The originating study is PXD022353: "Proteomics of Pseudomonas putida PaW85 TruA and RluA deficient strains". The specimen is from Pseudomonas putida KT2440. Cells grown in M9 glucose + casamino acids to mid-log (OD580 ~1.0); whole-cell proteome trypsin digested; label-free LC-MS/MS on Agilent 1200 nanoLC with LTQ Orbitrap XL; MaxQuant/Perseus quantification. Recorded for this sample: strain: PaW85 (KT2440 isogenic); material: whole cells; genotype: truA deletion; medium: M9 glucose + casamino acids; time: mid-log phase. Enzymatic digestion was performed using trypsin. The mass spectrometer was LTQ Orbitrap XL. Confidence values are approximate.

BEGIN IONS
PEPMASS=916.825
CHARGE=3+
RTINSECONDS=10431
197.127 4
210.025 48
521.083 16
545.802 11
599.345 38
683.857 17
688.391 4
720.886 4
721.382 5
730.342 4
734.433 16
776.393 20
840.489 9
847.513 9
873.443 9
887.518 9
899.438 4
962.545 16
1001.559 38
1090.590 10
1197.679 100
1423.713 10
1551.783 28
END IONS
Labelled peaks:
887.518 → y9
1001.559 → y10 +N
1197.679 → y12 +PV
599.345 → y12^2
734.433 → b6
847.513 → b7 +L
962.545 → b8 +N(deam)
1090.590 → b10 +GA
545.802 → b10^2
683.857 → b12^2 +FE
1423.713 → b13 +G
1551.783 → b14 +Q
776.393 → b14^2
197.127 → int. PV
Plausible peptides:
  RLHLVDLN(deam)GAFEGQPVNGEVVTAIAK (90%)
PTMs: deamidation on N8
Calculated monoisotopic mass: 2747.4606 Da
Explained intensity: 76%
Bond coverage: 9 of 25
Source protein: 1-(5-phosphoribosyl)-5-[(5-phosphoribosylamino)methylideneamino] imidazole-4-carboxamide isomerase (hisA, Q88R42)
Position in protein: 46-71
Taxon: Pseudomonas putida
Residues the ladder does not order: R1-D6, G9-A10, F11-E12, P15-V16, G18-K26